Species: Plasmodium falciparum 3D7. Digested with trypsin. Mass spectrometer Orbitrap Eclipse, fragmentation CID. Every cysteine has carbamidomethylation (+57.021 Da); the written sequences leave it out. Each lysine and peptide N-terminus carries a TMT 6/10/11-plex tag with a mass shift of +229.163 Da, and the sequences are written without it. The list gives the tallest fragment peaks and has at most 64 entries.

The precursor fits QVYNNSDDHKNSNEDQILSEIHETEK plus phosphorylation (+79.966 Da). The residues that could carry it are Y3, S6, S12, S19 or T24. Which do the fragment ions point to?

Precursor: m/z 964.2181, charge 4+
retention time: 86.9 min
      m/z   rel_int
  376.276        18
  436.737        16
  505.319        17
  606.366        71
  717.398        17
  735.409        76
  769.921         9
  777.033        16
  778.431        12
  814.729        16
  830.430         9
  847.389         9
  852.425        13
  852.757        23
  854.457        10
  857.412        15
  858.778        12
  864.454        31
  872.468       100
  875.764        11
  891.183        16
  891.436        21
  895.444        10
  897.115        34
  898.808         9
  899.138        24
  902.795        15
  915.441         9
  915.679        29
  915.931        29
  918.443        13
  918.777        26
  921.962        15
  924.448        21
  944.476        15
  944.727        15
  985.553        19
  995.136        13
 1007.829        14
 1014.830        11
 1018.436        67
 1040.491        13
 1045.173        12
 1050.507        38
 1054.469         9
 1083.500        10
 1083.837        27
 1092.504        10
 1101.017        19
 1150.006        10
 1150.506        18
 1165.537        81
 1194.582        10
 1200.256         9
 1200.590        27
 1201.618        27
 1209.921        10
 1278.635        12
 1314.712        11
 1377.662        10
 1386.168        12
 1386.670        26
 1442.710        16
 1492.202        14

The assignment to S12 agrees with y18(3+) at 897.115, b7 at 1050.507 and b8 at 1165.537, while the assignment to S6 does not. For y11(2+) at 778.431, y8 at 1201.618 and y9 at 1314.712, S12 gives a match and placement on S19 gives none. The modification must be on S12, not on Y3, to fit y18(3+) at 897.115, b7 at 1050.507 and b8 at 1165.537. Site assignment: S12 (QVYNNSDDHKNS(ph)NEDQILSEIHETEK).

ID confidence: near certain
Fragment ions:
y5 872.468
b8 1165.537
y4 735.409
y3 606.366
b7 1050.507
y18(3+) 897.115
y8 1201.618
b23(3+) isotope 1083.837
b20-H3PO4(2+) isotope 1386.670
b15-H3PO4(2+) 1101.017
y6 985.553
b15(2+) isotope 1150.506
y1 376.276
y2 505.319
y4-H2O 717.398
y5(2+) 436.737
b21-H3PO4(2+) 1442.710
b12-H3PO4(2+) 921.962
b22(3+) 1040.491
b20-H3PO4(2+) 1386.168
y11(2+) 778.431
y9 1314.712
b23(3+) 1083.500
y5-H2O 854.457
b15(2+) 1150.006
b10(2+) 830.430
b17(3+) 847.389
y11-NH3(2+) 769.921